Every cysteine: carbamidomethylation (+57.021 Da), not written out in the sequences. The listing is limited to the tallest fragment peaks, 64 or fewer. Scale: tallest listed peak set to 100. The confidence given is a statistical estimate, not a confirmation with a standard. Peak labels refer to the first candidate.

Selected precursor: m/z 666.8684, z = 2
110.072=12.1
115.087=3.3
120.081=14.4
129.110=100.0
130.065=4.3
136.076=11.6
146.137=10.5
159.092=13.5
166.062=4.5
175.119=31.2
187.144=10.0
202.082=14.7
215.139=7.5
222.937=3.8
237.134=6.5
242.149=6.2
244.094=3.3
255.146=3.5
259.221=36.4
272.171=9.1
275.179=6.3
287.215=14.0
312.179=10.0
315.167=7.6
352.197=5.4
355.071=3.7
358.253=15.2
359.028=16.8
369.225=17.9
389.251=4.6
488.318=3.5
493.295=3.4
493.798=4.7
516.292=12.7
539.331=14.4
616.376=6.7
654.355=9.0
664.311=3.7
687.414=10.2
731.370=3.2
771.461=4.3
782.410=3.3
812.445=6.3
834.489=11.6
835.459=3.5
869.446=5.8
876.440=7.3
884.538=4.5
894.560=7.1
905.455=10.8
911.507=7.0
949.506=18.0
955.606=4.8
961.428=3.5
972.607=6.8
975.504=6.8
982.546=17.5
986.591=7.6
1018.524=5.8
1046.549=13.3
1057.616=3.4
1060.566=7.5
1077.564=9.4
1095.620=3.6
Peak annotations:
175.12 y1 +R
389.25 y3 +TL
488.32 y4 +V
616.38 y5 +Q
687.41 y6 +A
834.49 y7 +F
949.51 y8 +D
1077.56 y9 +Q
115.09 a2
120.08 imm. F
Candidate: AALQDFAQVTLR, probability 99%
Modifications: none
Calculated mass: 1331.7197 Da
Bonds covered: 8 of 11
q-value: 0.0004
Protein match: Cytoplasmic FMR1-interacting protein 2 (CYFIP2, Q96F07)
Position in protein: 481-492
Protein's organism: Homo sapiens
Termini: one end was not made by the enzyme
Order not shown by the fragments: A1-L3, T10-L11

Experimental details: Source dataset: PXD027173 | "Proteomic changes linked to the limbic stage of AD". The sample was sourced from Homo sapiens. Sample details: material: brain tissue, entorhinal cortex; clinical group: Alzheimer's disease (Braak stage III-IV); extract: NAS-d3 chemical acetylation, unenriched peptides (global proteome and acetylome). Digestion protease: trypsin. Mass spectrometer Q Exactive HF, fragmentation HCD.